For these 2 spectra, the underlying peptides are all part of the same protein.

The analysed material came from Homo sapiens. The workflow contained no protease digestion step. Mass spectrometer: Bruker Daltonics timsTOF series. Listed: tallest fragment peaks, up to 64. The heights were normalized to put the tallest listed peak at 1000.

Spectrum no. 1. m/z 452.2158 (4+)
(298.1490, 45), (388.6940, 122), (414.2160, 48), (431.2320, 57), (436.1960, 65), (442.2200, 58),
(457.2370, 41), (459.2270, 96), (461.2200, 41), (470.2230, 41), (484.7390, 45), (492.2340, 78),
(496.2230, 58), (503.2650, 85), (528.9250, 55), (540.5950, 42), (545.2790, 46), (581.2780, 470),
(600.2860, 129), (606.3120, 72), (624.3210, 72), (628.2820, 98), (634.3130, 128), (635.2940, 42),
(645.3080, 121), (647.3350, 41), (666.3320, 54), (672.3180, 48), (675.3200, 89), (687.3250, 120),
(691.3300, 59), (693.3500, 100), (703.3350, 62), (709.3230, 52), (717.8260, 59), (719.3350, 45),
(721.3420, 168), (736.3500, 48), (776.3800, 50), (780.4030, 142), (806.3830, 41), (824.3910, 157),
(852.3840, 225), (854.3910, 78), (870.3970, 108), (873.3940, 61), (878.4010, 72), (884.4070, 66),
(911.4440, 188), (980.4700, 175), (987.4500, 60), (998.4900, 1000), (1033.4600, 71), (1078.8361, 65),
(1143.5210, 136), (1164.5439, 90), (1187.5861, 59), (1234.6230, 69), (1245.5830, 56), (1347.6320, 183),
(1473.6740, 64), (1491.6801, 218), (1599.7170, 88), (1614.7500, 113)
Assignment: WKGSWYSMRKMSMK
Conf.: secure, 99%
Fragment matches: 998.4900 (y8) | 581.2780 (y9^2) | 1491.6801 (y12) | 911.4440 (y7) | 1347.6320 (y10) | 980.4700 (y8-H2O) | 721.3420 (b11^2) | 780.4030 (y6) | 1143.5210 (y9-H2O) | 645.3080 (b5) | 628.2820 (b5-NH3) | 459.2270 (b4) | 1164.5439 (b9-H2O) | 503.2650 (internal-SMRK) | 606.3120 (y5-H2O) | 624.3210 (y5) | 1473.6740 (y12-H2O) | 717.8260 (y11^2) | 496.2230 (y4) | 431.2320 (a4) | 709.3230 (y11-NH3^2) | 298.1490 (b2-NH3) | 540.5950 (y13^3)

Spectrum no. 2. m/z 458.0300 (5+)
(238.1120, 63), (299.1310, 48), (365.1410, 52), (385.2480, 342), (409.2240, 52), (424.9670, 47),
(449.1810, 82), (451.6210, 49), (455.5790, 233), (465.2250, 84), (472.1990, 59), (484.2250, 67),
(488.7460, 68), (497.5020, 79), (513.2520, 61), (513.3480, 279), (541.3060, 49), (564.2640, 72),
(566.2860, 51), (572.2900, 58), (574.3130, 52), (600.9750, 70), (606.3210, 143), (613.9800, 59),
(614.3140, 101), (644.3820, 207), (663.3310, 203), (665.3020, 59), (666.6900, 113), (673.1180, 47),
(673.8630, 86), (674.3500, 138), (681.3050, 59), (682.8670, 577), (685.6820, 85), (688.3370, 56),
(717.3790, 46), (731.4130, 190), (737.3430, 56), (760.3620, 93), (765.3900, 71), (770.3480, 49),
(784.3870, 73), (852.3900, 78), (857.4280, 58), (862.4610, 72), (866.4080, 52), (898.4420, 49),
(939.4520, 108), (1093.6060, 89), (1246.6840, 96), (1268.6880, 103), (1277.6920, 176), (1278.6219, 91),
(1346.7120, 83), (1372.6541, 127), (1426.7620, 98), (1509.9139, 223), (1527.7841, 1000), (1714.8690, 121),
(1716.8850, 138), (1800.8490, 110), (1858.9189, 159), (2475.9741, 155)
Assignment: NWKGSWYSMRKMSMKIRP
Conf.: secure, 99%
Fragment matches: 1527.7841 (y12) | 682.8670 (y11^2) | 385.2480 (y3) | 513.3480 (y4) | 455.5790 (y11^3) | 644.3820 (y5) | 731.4130 (y6) | 1277.6920 (y10) | 674.3500 (y11-NH3^2) | 1800.8490 (y14) | 673.8630 (y11-H2O^2) | 1346.7120 (y11-H2O) | 862.4610 (y7) | 600.9750 (y14^3) | 572.2900 (precursor^4) | 857.4280 (y13^2)

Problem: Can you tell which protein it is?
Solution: Fibrinogen beta chain (FGB, P02675).

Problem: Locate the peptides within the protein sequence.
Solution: NWKGSWYSMRKMSMKIRP (469-486), WKGSWYSMRKMSMK (470-483).

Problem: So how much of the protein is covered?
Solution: They cover 18 of 491 residues (4%).